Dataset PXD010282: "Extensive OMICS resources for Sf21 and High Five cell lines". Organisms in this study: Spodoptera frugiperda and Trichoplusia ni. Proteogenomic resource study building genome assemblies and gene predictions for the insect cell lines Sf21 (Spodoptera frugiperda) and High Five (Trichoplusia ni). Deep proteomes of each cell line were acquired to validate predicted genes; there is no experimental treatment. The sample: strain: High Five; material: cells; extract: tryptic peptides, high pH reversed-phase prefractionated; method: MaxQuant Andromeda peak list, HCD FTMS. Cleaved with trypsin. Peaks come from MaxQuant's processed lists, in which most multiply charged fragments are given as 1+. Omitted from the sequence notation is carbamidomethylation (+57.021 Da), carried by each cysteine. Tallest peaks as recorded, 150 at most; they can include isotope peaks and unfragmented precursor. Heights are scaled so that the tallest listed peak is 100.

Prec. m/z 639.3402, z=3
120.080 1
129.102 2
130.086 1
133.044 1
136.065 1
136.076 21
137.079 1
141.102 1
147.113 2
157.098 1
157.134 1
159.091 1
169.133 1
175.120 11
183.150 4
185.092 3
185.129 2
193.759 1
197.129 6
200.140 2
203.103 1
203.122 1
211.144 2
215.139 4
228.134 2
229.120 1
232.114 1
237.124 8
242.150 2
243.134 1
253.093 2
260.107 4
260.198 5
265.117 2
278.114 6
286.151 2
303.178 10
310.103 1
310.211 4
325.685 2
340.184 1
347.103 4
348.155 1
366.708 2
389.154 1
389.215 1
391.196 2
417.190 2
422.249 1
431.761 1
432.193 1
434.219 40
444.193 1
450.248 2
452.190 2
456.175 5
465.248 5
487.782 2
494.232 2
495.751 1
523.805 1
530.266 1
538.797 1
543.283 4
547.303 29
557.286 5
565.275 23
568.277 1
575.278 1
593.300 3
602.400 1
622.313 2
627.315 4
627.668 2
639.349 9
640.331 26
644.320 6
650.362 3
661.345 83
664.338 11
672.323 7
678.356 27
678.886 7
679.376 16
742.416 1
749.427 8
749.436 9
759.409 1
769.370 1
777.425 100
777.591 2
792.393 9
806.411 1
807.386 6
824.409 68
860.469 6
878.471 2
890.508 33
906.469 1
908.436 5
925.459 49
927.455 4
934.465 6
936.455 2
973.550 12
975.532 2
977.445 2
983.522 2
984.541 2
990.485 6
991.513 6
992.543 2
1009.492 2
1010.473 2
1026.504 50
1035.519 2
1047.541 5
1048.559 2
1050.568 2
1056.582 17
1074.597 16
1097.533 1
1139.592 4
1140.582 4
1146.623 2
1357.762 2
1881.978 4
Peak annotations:
m/z 175.120: y1 +R
m/z 303.178: y2 +Q
m/z 434.219: y3 +M
m/z 547.303: y4 +I
m/z 661.345: y5 +N
m/z 824.409: y6 +Y
m/z 925.459: y7 +T
m/z 1026.504: y8 +T
m/z 1139.592: y9 +L
m/z 185.129: b2 +LA
m/z 450.248: b4 +QH
m/z 565.275: b5 +D
m/z 678.356: b6 +L
m/z 777.425: b7 +V
m/z 389.215: b7(2+)
m/z 890.508: b8 +L
m/z 286.151: y2-NH3
m/z 417.190: y3-NH3
m/z 644.320: y5-NH3
m/z 807.386: y6-NH3
m/z 908.436: y7-NH3
m/z 759.409: b7-H2O
m/z 973.550: b9-H2O
m/z 1074.597: b10-H2O
m/z 157.134: a2
m/z 422.249: a4
m/z 650.362: a6
m/z 749.427: a7
m/z 185.092: TT-H2O internal
m/z 197.129: LT-H2O internal
m/z 200.140: NI-CO internal
m/z 203.103: TT internal
m/z 215.139: LT internal
m/z 228.134: NI internal
m/z 229.120: DL internal
m/z 237.124: TY-CO internal
m/z 253.093: HD internal
m/z 260.107: MQ internal
m/z 265.117: TY internal
m/z 278.114: YN internal
m/z 391.196: YNI internal
m/z 452.190: AQHD internal
m/z 465.248: HDLV internal
m/z 136.076: imm Y
m/z 137.079: imm Y 13C
Shortlist:
* LAQHDLVLTTYNIMQR: 99%
Molecular formula: C84H138N24O25S
Monoisotopic mass: 1914.9986 Da
Mass error: +0.1 ppm
Explained intensity: 71%
Cleavages seen: 13 of 15
From protein: Transcription termination factor 2 (LOC113504924, A0A7E5WR48)
Species: Trichoplusia ni